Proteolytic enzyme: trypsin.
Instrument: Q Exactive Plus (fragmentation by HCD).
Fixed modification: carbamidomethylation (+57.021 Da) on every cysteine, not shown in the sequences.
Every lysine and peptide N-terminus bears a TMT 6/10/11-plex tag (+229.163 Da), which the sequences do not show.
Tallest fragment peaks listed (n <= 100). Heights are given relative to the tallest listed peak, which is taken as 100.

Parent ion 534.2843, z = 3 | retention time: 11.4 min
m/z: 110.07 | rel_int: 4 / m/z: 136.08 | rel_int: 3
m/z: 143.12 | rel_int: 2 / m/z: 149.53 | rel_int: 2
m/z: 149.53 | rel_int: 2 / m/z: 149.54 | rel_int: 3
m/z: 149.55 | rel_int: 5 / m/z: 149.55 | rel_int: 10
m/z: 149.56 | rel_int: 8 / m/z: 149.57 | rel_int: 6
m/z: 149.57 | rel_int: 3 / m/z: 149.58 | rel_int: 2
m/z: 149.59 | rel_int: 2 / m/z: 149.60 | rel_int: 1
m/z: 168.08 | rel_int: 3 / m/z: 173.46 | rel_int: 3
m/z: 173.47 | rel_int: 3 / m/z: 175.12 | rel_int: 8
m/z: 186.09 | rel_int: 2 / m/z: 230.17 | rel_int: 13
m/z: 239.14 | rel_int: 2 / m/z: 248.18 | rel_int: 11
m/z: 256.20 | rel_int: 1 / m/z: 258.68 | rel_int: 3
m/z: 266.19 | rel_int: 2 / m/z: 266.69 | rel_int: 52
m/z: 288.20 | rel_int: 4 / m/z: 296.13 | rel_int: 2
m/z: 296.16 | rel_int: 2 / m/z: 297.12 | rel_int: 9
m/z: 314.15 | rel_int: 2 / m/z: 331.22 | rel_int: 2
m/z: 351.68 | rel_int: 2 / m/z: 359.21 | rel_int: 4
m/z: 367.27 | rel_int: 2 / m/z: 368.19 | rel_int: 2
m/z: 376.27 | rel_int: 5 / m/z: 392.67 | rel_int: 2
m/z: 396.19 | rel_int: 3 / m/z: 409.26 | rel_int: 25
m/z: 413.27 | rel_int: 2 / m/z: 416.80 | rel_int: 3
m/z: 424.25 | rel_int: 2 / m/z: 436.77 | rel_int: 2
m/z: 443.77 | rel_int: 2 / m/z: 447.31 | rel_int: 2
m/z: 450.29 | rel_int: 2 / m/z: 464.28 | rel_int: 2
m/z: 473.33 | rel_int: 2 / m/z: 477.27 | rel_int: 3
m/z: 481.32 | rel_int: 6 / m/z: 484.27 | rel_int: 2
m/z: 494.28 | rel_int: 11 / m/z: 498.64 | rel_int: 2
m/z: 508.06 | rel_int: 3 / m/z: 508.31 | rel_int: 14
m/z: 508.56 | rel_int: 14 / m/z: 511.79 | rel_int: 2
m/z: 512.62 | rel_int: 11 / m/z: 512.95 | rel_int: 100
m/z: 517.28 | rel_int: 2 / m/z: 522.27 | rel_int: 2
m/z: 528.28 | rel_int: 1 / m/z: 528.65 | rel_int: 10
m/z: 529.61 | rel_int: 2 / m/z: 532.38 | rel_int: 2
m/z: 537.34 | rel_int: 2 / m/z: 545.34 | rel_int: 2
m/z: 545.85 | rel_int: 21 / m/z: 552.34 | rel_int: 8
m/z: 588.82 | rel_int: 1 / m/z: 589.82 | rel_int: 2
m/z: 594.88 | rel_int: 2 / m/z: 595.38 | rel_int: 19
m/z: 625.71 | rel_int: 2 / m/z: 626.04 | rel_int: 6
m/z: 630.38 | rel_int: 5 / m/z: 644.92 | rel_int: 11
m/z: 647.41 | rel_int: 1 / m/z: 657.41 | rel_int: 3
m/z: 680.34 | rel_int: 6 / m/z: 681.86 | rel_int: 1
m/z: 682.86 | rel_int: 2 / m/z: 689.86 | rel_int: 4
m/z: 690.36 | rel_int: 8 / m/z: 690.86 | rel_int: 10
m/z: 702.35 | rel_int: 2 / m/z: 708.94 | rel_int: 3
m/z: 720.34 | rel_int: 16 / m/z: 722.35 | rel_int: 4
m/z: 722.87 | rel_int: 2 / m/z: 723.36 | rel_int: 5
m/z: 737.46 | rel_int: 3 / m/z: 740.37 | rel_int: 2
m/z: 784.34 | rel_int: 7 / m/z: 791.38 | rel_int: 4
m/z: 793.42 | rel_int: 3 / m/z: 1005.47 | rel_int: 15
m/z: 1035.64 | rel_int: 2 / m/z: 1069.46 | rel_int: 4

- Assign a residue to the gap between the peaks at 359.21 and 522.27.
  The observed gap, 163.06, agrees with the residue mass of tyrosine (Y), 163.06.

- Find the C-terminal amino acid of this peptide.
  R (arginine).

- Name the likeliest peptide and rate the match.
  EYM(ox)DAVDKR
Confidence: near certain, 99%

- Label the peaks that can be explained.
  Y immonium 136.08, y1 175.12, cleaved tag 230.17, y2++ 266.69, a1 331.22, b1 359.21, y5++ 409.26, a2 494.28, precursor-CH4SO+++ 512.95, b2 522.27, precursor-H2O+++ 528.28, y2 532.38, y3-NH3 630.38, y3 647.41, b4-CH4SO 720.34, b4 784.34, b5-CH4SO 791.38, b7-CH4SO 1005.47, b7 1069.46

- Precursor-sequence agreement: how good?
  The error is -1.4 ppm, given a calculated m/z of 534.2850.